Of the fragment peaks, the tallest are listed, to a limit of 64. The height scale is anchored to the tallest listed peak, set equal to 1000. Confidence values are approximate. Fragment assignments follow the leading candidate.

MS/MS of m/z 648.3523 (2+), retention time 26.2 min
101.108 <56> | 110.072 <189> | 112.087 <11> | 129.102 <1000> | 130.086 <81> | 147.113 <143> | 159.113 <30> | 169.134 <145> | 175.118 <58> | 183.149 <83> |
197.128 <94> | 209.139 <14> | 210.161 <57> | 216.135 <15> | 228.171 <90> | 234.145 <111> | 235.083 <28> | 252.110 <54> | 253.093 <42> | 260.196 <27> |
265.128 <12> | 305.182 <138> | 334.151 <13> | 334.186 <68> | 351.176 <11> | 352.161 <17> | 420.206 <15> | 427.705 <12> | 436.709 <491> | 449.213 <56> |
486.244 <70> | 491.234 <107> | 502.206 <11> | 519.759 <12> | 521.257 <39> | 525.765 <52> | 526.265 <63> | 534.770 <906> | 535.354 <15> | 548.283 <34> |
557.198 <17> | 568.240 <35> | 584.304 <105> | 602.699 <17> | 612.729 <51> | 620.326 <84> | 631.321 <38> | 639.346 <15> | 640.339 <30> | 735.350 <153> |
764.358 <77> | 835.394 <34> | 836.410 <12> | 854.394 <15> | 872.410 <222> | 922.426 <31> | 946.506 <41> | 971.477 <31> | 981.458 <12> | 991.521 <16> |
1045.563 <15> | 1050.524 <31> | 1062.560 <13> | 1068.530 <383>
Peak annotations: 147.113 -> y1 +K | 234.145 -> y2 +S | 305.182 -> y3 +A | 420.206 -> y4 +D | 521.257 -> y5 +T | 620.326 -> y6 +V | 735.350 -> y7 +D | 872.410 -> y8 +H | 436.709 -> y8^2 | 971.477 -> y9 +V | 486.244 -> y9^2 | 1068.530 -> y10 +P | 534.770 -> y10^2 | 584.304 -> y11^2 +V | 228.171 -> b2 +KV | 991.521 -> b9 | 1062.560 -> b10 +A | 129.102 -> y1-18 | 130.086 -> y1-17 | 216.135 -> y2-18 | 854.394 -> y8-18 | 427.705 -> y8-18^2 | 1050.524 -> y10-18 | 525.765 -> y10-18^2 | 210.161 -> b2-18 | 101.108 -> a1 | 639.346 -> p-18^2 | 169.134 -> int(VP-28) | 197.128 -> int(VP) | 253.093 -> int(HD) | 334.186 -> int(PVH) | 352.161 -> int(VHD) | 449.213 -> int(PVHD) | 548.283 -> int(PVHDV) | 110.072 -> Imm-H | 526.265 -> y10-18^2+i
First choice: KVPVHDVTDASK - 0.99
Formula: C56H94N16O19 | Calculated monoisotopic mass: 1294.6881 Da | Error: +1.5 ppm | Species: Homo sapiens | Precursor neutral mass: 1294.690 Da | Order taken from the database: none

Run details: The sample was sourced from Homo sapiens. Conditions of this sample: material: peripheral blood mononuclear cell nuclear extract; treatment: none (nuclear proteome); extract: nuclear extract, FASP digest; method: label-free, SAX fractionation; fraction: SAX pH 11. For these spectra the fragmentation method was HCD.